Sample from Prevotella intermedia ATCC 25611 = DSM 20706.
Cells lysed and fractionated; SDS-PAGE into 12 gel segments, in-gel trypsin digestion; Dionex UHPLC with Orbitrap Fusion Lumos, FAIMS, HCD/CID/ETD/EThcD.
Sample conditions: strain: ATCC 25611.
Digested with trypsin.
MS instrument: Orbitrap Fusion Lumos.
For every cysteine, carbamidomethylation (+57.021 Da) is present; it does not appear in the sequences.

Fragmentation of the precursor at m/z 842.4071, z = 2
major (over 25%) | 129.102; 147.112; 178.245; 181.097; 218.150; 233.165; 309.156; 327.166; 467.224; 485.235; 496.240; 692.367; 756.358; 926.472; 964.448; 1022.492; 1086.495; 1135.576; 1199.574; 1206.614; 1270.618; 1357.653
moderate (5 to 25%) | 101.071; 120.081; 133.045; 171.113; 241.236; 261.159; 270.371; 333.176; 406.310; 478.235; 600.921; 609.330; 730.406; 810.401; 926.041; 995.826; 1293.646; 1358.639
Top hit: PTQSAICAVM[Oxidation]LYDAK
Chance of being right: 0.99
Molecular formula: C72H118N18O24S2
Monoisotopic mass: 1682.8008 Da
Precursor mass error: -0.7 ppm
Explained intensity: 68%
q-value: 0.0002
Source protein: 2-amino-3-ketobutyrate coenzyme A ligase (kbl, A0A2G9II59)
Protein positions: 319-333
Species: Prevotella intermedia
Precursor neutral mass: 1682.800 Da
Order not fixed by the main ion series: P1-Q3, A8-V9
Peak identities: 101.071 [Q immonium] | 129.102 [y1-H2O] | 147.112 [y1] | 171.113 [a2] | 181.097 [b2-H2O] | 218.150 [y2] | 309.156 [b3-H2O] | 327.166 [b3] | 333.176 [y3] | 467.224 [b5-H2O] | 485.235 [b5] | 496.240 [y4] | 609.330 [y5] | 756.358 [y6] | 926.472 [y8] | 1022.492 [y9-CH4SO] | 1086.495 [y9] | 1135.576 [y10-CH4SO] | 1199.574 [y10] | 1206.614 [y11-CH4SO] | 1270.618 [y11] | 1293.646 [y12-CH4SO] | 1357.653 [y12]